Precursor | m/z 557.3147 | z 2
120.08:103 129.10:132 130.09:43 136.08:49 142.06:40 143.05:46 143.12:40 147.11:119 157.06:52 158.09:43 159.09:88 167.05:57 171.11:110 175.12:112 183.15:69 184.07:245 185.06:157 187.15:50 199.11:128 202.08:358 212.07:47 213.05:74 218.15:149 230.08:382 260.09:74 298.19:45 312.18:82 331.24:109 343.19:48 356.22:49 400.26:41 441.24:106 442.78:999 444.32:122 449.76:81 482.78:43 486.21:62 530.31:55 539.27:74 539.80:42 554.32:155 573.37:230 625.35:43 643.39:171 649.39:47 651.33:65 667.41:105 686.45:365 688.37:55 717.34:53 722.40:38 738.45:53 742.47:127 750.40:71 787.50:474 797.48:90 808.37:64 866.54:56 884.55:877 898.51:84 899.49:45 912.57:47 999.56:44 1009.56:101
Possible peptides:
1. NDPTLELLAK | 99%
Modified residues: none; Molecular formula: C49H84N12O17; Calculated monoisotopic mass: 1112.6077 Da; Mass error: +6.4 ppm; Bond coverage: 8 of 9; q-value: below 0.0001; Neutral mass: 1112.615 Da; Order not fixed by the main ion series: N1-D2
What each peak is: 442.78: y8 2+; 884.55: y8; 787.50: y7; 230.08: b2; 686.45: y6; 202.08: a2; 573.37: y5; 554.32: PTLEL internal; 218.15: y2; 129.10: y1-H2O; 199.11: PT internal; 444.32: y4; 147.11: y1; 171.11: PT-CO internal; 331.24: y3; 441.24: PTLE internal; 667.41: PTLELL internal; 213.05: b2-NH3; 866.54: y8-H2O; 356.22: LEL internal; 212.07: b2-H2O; 130.09: y1-NH3

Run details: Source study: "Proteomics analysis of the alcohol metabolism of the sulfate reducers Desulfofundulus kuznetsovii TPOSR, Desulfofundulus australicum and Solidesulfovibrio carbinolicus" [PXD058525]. Sample details: material: cells; genotype: wild type; treatment: electron donor: ethanol; dose: 20 mM; medium: sulfate basal medium with cobalt and vitamin B12; time: mid-exponential phase. The proteins were cleaved with trypsin. Data were collected with HCD fragmentation on Orbitrap Exploris 480.